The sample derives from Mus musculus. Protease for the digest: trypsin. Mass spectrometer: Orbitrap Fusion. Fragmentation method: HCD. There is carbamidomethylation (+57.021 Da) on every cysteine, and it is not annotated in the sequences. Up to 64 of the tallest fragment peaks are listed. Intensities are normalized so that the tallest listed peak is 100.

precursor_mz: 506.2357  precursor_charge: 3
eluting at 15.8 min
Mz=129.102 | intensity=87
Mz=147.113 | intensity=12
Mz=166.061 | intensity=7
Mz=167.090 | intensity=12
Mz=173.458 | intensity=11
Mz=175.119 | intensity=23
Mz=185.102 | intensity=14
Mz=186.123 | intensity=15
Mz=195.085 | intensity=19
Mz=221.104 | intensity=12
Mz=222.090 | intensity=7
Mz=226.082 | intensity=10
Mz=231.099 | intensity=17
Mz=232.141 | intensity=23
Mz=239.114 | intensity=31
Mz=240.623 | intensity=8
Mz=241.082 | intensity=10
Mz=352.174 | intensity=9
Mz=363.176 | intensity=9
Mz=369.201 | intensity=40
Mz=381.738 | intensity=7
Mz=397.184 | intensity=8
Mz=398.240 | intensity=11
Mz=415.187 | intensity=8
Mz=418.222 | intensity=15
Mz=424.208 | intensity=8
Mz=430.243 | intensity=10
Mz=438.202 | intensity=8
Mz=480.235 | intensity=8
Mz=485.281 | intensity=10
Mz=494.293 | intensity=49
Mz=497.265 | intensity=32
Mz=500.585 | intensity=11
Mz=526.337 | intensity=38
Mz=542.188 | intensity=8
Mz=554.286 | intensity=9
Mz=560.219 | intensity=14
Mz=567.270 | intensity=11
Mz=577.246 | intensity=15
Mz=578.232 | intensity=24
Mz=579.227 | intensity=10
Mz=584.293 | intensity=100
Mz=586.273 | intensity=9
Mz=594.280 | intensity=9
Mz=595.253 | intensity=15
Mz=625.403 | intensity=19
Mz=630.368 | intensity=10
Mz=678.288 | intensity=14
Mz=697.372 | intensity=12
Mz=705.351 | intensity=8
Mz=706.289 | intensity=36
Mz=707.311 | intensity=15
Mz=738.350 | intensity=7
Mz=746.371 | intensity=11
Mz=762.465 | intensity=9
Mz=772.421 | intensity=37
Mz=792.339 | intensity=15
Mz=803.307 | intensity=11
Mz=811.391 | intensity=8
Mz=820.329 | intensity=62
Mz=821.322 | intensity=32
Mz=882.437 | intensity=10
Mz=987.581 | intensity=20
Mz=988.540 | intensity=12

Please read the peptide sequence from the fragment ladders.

Charge 3+ and m/z 506.2357 put the neutral mass of the precursor at 1515.685 Da.

y ladder, read from the C-terminal end, beginning with water plus a proton (19.018):
y1 175.119: +156.101 = R
y2 232.141: +57.022 = G
y3 369.201: +137.060 = H
y4 497.265: +128.064 = Q
y5 584.293: +87.028 = S
y6 697.372: +113.079 = L/I
MH+ minus the last y ion: 819.32 = residues left unassigned

Take a proton (1.007) as the start and read the b series from the N-terminus:
b 415.187: +414.180 = residues left unassigned
b 578.232: +163.045 = M(+31.99)
b 706.289: +128.057 = Q
b 820.329: +114.040 = N

Reading, N- to C-terminus: [414.180]M(diox)QNLSQHGR (unresolved stretches are given as masses). Mass does not tell L from I, so L stands for either.

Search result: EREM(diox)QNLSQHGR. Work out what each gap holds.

Gap 414.180 -> ERE (414.186)
Total: 1515.685 Da calculated, 1515.685 Da from the precursor.

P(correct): 90%
Peak identities: 584.29 y5, 820.33 b6, 369.20 y3, 706.29 b5, 497.27 y4, 578.23 b4, 175.12 y1, 232.14 y2, 577.25 int. REM(diox)Q, 792.34 a6, 678.29 a5, 560.22 b4-H2O, 185.10 y3++, 697.37 y6, 567.27 y5-NH3, 803.31 b6-NH3, 352.17 y3-NH3, 480.24 y4-NH3, 240.62 y4-NH3++, 415.19 b3, 397.18 b3-H2O